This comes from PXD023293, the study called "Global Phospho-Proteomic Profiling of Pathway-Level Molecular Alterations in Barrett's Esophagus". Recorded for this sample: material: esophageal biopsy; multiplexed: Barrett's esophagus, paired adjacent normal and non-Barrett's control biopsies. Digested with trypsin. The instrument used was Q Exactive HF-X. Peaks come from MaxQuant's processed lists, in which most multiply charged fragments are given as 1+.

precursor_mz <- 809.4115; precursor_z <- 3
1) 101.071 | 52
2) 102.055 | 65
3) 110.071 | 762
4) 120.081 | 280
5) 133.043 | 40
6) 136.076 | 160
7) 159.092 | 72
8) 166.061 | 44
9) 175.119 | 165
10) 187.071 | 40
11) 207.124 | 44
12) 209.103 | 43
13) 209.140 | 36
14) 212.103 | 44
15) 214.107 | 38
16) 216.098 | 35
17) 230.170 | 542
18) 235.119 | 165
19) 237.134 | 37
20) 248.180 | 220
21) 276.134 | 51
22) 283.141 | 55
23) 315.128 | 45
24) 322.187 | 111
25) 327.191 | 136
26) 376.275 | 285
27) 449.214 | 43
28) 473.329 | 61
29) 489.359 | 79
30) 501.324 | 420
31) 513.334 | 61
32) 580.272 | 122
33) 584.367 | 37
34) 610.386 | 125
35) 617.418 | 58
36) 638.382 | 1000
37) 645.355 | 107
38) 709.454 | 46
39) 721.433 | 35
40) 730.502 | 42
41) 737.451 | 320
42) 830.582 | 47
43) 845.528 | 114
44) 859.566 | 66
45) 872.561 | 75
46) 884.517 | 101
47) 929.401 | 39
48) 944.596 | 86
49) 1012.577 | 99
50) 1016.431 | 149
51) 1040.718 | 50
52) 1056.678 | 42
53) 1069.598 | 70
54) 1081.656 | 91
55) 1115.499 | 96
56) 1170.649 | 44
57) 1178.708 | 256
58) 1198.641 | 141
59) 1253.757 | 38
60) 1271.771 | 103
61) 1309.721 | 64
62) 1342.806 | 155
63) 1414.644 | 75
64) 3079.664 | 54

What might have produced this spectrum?
(tmt)-SLAHVFQGELVSSFDEEFR [0.99]

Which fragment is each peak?
Imm-Q	101.07
Imm-E	102.06
Imm-H	110.07
Imm-F	120.08
y1	175.12
int. GE	187.07
int. AH	209.10
int. HV-CO	209.14
tag ion	230.17
int. HV	237.13
int. FQ	276.13
int. QGE	315.13
y2	322.19
a3	473.33
b3	501.32
y4	580.27
a4	610.39
b4	638.38
a5	709.45
b5	737.45
b6	884.52
y7	929.40
b7	1012.58
y8	1016.43
b8	1069.60
y9	1115.50
a9	1170.65
b9	1198.64
y12	1414.64

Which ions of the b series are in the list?
b3, b4, b5, b6, b7, b8 and b9.

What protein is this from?
Protein FAM83H (FAM83H, Q6ZRV2), residues 257 to 275.